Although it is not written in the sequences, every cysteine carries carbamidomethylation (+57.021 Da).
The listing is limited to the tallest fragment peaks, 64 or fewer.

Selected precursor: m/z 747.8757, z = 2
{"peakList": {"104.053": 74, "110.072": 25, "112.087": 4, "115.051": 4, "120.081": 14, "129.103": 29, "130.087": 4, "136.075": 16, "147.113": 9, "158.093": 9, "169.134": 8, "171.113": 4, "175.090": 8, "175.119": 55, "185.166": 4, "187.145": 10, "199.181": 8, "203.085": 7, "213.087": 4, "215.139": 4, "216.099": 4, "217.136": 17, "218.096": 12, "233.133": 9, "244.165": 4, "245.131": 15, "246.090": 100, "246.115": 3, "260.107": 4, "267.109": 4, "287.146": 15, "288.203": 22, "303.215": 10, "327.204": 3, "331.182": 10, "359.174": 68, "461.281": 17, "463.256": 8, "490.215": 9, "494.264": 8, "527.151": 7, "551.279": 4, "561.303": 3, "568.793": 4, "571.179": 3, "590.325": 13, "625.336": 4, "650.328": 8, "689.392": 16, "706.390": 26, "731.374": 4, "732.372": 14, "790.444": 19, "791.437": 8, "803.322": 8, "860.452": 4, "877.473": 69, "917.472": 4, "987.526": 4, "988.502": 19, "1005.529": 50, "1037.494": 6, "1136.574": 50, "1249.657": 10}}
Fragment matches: imm. M (104.053) | imm. R-NH3 (112.087) | b1 (115.051) | y1-NH3 (158.093) | y1 (175.119) | int QS (216.099) | int ML-CO (217.136) | a2 (218.096) | int ML (245.131) | b2 (246.090) | int MQ (260.107) | y2 (303.215) | a3 (331.182) | b3 (359.174) | y4 (461.281) | b4 (490.215) | y9-H2O 2+ (494.264) | y10 2+ (568.793) | y5 (590.325) | y11 2+ (625.336) | y6 (689.392) | y7 (790.444) | y8-NH3 (860.452) | y8 (877.473) | y9-H2O (987.526) | y9-NH3 (988.502) | y9 (1005.529) | y10 (1136.574) | y11 (1249.657)
Proposed peptide: [+43.0058]-AMLMQSTVESAKR
Confidence: very high
PTMs: carbamylation on the N-terminus
Molecular formula: C60H107N19O21S2
Calculated monoisotopic mass: 1493.7330 Da
Protein match: C-1-tetrahydrofolate synthase, cytoplasmic (MTHFD1, P11586)
Protein positions: 281-293
Organism: Homo sapiens
Neutral mass: 1493.737 Da
Order not fixed by the main ion series: S10-A11

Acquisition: Taxon: Homo sapiens. Fragmentation was done with HCD.